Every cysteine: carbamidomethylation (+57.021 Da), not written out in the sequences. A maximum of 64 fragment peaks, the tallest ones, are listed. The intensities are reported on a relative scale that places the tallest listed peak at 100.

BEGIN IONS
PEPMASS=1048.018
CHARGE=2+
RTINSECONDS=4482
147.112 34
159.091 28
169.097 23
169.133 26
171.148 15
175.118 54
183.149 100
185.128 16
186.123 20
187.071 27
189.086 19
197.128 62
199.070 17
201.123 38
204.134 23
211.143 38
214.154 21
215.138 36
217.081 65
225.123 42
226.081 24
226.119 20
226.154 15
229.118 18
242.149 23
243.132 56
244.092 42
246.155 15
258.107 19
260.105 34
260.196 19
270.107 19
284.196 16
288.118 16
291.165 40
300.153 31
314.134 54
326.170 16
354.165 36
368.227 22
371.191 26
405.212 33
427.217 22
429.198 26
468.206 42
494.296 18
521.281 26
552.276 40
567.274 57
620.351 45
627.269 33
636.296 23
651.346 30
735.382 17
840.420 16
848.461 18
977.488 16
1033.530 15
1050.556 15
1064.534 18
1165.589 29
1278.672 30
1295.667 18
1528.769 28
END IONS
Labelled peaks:
ion	m/z
y1 +R	175.118
y2 +A	246.155
y4 +FQ	521.281
y5 +V	620.351
y6 +D	735.382
y7 +L	848.461
y8 +E	977.488
y9 +S	1064.534
y10 +T	1165.589
y11 +L	1278.672
y13 +SY	1528.769
b2 +[Gln->pyro-Glu]-QL	225.123
b3 +E	354.165
b4 +N	468.206
b5 +V	567.274
b6-H2O	636.296
a2	197.128
a3	326.170
Suggested sequence: [Gln->pyro-Glu]-QLENVSYLTSELDVFQAR
Probability correct: 99%
Mods: cyclisation to pyroglutamate on the N-terminus; Bonds covered: 14 of 17; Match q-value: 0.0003; Observed mass: 2094.021 Da; Residues the ladder does not order: Q1-L2, S6-Y7, F15-Q16

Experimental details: Digested with trypsin. Fragmentation: HCD.